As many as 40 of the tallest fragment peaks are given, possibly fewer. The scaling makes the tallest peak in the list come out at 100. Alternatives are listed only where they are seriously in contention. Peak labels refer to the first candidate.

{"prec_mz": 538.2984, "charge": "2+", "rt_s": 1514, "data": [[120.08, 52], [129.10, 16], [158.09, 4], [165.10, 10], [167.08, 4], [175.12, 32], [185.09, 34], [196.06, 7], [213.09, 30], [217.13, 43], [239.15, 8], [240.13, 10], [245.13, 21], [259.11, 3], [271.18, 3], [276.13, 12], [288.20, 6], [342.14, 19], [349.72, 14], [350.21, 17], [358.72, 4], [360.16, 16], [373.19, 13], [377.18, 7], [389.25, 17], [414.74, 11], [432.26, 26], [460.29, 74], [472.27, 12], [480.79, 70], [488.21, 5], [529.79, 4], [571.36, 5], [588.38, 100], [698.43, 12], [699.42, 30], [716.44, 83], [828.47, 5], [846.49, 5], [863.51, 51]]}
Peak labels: 175.12 = y1 +R; 288.20 = y2 +L; 389.25 = y3 +T; 460.29 = y4 +A; 588.38 = y5 +K; 716.44 = y6 +Q; 358.72 = y6(2+); 863.51 = y7 +F; 432.26 = y7(2+); 480.79 = y8(2+) +P; 213.09 = b2 +DP; 360.16 = b3 +F; 488.21 = b4 +Q; 158.09 = y1-NH3; 271.18 = y2-NH3; 571.36 = y5-NH3; 698.43 = y6-H2O; 699.42 = y6-NH3; 349.72 = y6-H2O(2+); 350.21 = y6-NH3(2+); 846.49 = y7-NH3; 472.27 = y8-NH3(2+); 342.14 = b3-H2O; 185.09 = a2; 529.79 = parent-NH3(2+); 217.13 = internal PF-CO; 245.13 = internal PF; 276.13 = internal FQ; 373.19 = internal PFQ; 120.08 = imm. F
Suggested sequence: DPFQKATLR
Estimated confidence: 0.99
Modifications: none
Explained intensity: 91%

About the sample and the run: Sample conditions: run type: standard. The data were collected using HCD fragmentation. The peptides are synthetic standards.